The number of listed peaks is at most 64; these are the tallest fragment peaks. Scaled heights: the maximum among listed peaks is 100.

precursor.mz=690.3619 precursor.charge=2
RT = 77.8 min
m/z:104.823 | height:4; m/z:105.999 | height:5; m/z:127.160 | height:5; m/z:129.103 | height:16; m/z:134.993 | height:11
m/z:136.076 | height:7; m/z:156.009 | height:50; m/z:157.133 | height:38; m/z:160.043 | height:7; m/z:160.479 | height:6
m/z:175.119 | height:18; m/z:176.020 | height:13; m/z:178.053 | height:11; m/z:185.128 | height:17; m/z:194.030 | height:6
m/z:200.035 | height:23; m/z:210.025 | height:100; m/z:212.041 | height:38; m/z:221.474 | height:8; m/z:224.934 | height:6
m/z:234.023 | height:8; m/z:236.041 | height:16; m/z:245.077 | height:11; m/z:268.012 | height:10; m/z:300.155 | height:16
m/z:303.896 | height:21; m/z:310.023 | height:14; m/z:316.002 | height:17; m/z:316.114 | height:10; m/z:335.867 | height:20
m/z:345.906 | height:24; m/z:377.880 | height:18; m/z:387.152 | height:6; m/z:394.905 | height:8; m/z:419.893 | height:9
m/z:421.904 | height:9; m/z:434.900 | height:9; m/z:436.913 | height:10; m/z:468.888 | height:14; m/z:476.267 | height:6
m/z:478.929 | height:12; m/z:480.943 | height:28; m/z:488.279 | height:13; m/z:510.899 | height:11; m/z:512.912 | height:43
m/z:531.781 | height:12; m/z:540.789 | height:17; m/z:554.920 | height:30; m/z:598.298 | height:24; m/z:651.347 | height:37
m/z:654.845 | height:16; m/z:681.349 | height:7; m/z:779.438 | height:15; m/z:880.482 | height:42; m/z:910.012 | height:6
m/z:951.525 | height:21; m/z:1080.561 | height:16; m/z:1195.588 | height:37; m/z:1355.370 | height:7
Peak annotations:
y1 175.119
y4 488.279
y5 651.347
y6 779.438
y7 880.482
y8 951.525
y8++ 476.267
y9 1080.561
y9++ 540.789
y10 1195.588
y10++ 598.298
y11++ 654.845
b2 185.128
b3 300.155
y9-H2O++ 531.781
a2 157.133
p-H2O++ 681.349
int(DEA) 316.114
imm Y 136.076
Best candidate: ALDEATKYALER
Est. probability: 99%
PTMs: none
Calculated mass: 1378.7092 Da
Explained intensity: 35%
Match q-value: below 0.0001
Source protein: Medium-chain specific acyl-CoA dehydrogenase, mitochondrial (ACADM, P11310)
Protein positions: 295-306
Protein's organism: Homo sapiens
Measured neutral mass: 1378.709 Da
Order not shown by the fragments: A9-E11

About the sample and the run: Species in the dataset: Homo sapiens and Mus musculus. Proteolysis: trypsin. The instrument in this experiment was Q Exactive.